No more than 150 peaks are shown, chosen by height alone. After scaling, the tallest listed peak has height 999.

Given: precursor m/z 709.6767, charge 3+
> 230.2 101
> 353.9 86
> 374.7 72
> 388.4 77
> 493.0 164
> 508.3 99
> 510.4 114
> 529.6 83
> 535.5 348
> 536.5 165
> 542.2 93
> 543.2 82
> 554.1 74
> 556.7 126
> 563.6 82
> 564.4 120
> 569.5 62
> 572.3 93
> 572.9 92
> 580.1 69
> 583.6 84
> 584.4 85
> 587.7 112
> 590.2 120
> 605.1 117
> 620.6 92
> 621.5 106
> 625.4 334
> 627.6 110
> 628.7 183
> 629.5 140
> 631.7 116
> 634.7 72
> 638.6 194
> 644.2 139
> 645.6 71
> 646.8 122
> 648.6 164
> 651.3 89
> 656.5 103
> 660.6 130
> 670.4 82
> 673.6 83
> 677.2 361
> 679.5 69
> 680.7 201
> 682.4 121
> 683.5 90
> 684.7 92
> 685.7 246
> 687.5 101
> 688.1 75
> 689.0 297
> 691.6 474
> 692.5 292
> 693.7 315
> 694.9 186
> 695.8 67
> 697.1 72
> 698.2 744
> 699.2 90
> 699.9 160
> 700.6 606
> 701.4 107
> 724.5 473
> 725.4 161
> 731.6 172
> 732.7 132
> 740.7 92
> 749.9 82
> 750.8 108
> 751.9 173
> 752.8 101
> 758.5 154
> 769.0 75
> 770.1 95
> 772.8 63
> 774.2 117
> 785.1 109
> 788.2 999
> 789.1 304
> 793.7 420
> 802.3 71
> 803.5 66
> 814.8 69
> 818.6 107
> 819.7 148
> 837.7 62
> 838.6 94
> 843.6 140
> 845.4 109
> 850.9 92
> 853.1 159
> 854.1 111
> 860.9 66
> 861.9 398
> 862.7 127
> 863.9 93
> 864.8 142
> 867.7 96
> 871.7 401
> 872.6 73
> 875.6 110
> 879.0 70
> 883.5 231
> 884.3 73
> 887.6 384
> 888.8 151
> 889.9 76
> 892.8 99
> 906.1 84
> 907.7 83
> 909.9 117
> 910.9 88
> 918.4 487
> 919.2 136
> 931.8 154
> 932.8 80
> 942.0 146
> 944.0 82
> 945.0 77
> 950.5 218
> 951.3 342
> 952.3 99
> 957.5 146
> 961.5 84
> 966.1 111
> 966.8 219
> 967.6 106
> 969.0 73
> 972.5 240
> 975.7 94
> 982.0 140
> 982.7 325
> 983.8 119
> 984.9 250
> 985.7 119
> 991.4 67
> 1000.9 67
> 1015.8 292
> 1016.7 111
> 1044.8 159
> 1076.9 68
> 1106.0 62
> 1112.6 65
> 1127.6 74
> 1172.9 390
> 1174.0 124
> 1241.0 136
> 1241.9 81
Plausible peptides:
#1 LAEEVSELLQQYVDSM(ox)EK 0.99
PTMs: oxidation on M16
Formula: C91H147N21O35S
Monoisotopic mass: 2126.0089 Da
Error: -0.3 ppm
Explained intensity: 19%
Backbone bonds with an ion: 12 of 17
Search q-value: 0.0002
Neutral mass: 2126.008 Da
Residues whose order the peaks leave open: L1-E3, E4-V5, S6-E7, M16-E17
Fragment ions:
493.0 → b9²⁺
510.4 → y4
625.4 → y5
685.7 → y11²⁺
693.7 → b12-H2O²⁺
724.5 → y6
725.4 → y6 M+1
758.5 → b7
793.7 → y13²⁺
853.1 → b15²⁺
871.7 → b8
872.6 → b8 M+1
887.6 → y7
888.8 → y7 M+1
907.7 → y15²⁺
991.4 → b17²⁺
1015.8 → y8
1016.7 → y8 M+1
1112.6 → b10
1241.0 → b11
1241.9 → b11 M+1

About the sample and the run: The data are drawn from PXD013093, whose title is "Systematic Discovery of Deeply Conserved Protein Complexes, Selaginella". Sample source (organism): Selaginella moellendorffii. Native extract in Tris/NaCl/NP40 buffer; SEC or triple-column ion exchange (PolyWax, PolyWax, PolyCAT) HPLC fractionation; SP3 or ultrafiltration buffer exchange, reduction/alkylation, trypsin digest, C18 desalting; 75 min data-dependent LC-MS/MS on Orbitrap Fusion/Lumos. The sample: run type: fraction series; material: green tissue; extract: native protein extract, size exclusion chromatography; fraction: SEC fraction 06. The digestion used trypsin. Acquisition was done on Orbitrap Fusion Lumos. Fragments were measured at unit resolution, so match them within 0.5 m/z.